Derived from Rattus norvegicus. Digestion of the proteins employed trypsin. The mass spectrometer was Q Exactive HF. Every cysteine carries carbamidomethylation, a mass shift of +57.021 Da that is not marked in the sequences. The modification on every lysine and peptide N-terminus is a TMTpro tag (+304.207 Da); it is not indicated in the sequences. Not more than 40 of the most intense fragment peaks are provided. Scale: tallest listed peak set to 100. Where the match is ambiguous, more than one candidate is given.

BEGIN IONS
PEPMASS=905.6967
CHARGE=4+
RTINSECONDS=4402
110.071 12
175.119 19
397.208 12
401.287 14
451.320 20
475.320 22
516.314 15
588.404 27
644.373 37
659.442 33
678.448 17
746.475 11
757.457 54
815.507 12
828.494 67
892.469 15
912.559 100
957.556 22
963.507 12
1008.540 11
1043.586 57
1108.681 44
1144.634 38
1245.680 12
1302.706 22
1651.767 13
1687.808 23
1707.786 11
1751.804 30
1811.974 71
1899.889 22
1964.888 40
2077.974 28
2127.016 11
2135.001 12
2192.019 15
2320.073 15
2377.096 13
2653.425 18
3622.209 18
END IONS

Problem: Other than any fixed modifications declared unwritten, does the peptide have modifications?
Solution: Yep: oxidation on M6 and oxidation on M11.

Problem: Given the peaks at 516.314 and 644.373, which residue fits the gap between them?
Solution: The peaks are 128.059 apart, matching glutamine (Q) with residue mass 128.059.

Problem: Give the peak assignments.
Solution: immonium H = 110.07 | y1 = 175.12 | y3 = 401.29 | b2 = 475.32 | y4 = 516.31 | b3 = 588.40 | y5 = 644.37 | b4 = 659.44 | b5 = 746.48 | y6 = 757.46 | y7 = 828.49 | b7 = 1008.54 | y9 = 1043.59 | y10 = 1144.63 | y11 = 1245.68 | y12 = 1302.71

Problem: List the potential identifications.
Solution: AVLASM[+15.9949]DNENM[+15.9949]HTPDIGGQGTTSQAIQDIIR [very strong, 99%]

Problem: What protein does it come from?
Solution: Isocitrate dehydrogenase [NAD] subunit gamma 1, mitochondrial (Idh3g, P41565), residues 351 to 381.